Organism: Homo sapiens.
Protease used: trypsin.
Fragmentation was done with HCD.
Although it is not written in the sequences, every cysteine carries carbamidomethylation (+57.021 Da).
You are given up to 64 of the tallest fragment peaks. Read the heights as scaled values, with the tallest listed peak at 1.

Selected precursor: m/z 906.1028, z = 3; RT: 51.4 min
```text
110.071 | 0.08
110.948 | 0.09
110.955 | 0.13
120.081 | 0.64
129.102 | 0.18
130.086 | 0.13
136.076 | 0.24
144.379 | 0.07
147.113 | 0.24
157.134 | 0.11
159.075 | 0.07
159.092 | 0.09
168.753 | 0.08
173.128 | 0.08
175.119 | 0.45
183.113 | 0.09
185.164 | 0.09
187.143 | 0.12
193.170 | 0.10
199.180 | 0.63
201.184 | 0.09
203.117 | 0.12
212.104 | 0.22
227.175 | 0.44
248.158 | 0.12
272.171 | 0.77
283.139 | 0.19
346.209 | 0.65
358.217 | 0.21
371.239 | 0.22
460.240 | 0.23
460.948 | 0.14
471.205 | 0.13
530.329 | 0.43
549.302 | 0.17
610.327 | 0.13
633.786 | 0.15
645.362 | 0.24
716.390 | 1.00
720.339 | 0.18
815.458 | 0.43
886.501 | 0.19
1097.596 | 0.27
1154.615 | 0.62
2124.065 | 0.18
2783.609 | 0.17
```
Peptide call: ANSASSHNWNTLFMGPNAVADAIAQK selected as M+1
ID confidence: strong, 90%
Elemental formula: C117H179N35O38S | Intensity explained: 51% | Backbone bonds with an ion: 9 of 25 | Protein's organism: Homo sapiens | Neutral mass: 2715.287 Da (M+1 peak)
Matched peaks:
147.11 → y1
346.21 → y3
530.33 → y5
645.36 → y6
716.39 → y7
815.46 → y8
886.50 → y9
1097.60 → y11
549.30 → y11^2+
1154.62 → y12
129.10 → y1-18
130.09 → y1-17
159.08 → SA internal
212.10 → PN internal
283.14 → PNA internal
110.07 → imm H
120.08 → imm F
159.09 → imm W